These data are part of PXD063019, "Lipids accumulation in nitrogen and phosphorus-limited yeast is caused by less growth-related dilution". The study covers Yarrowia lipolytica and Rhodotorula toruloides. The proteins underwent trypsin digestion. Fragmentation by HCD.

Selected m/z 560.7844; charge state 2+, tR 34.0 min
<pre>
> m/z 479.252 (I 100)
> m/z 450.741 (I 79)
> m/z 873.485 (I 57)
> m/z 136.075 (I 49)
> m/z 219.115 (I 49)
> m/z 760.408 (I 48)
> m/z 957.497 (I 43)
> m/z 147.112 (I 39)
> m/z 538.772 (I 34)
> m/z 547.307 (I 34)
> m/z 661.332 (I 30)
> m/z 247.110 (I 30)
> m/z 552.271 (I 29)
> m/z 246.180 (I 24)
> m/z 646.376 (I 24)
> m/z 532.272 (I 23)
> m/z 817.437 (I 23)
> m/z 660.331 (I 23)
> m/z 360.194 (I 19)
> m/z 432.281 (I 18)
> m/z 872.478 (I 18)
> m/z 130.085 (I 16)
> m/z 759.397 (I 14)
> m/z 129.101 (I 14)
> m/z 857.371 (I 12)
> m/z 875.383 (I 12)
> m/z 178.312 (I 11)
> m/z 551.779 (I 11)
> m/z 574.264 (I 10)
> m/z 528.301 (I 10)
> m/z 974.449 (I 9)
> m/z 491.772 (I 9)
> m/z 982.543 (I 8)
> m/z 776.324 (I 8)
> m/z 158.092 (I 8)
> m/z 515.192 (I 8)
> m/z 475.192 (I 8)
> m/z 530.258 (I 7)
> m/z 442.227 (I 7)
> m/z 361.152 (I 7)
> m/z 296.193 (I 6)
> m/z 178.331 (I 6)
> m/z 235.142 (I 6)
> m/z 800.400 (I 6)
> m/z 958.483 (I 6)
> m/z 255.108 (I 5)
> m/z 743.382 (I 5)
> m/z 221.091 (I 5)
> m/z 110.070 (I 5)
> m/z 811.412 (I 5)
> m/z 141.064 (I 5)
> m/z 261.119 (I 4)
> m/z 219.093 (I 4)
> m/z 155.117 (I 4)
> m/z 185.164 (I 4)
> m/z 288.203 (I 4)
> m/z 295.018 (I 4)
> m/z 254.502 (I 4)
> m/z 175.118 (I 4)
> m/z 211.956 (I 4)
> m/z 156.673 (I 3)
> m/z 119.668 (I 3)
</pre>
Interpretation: YGT(-18.01)GNVDSVVK
Chance of being right: 90%
Modified residues: dehydration on T3; Formula: C49H77N13O17; Calculated mass: 1119.5560 Da; Precursor error: -1.6 ppm; Cleavages seen: 10 of 10; Precursor neutral mass: 1119.554 Da; Order not shown by the fragments: none
Ion assignments: 129.101 y1-H2O+, 130.085 y1-NH3+, 136.075 Y immonium, 141.064 int(GT(-18.01)), 147.112 y1+, 221.091 b2+, 246.180 y2+, 255.108 int(T(-18.01)GN), 361.152 b4+, 432.281 y4+, 442.227 y9-NH3++, 450.741 y9++, 475.192 b5+, 479.252 y10++, 547.307 y5+, 551.779 precursor-H2O++, 552.271 precursor-NH3++, 574.264 b6+, 646.376 y6+, 743.382 y7-NH3+, 760.408 y7+, 776.324 b8+, 800.400 y8-NH3+, 817.437 y8+, 857.371 b9-H2O+, 875.383 b9+, 957.497 y10+, 974.449 b10+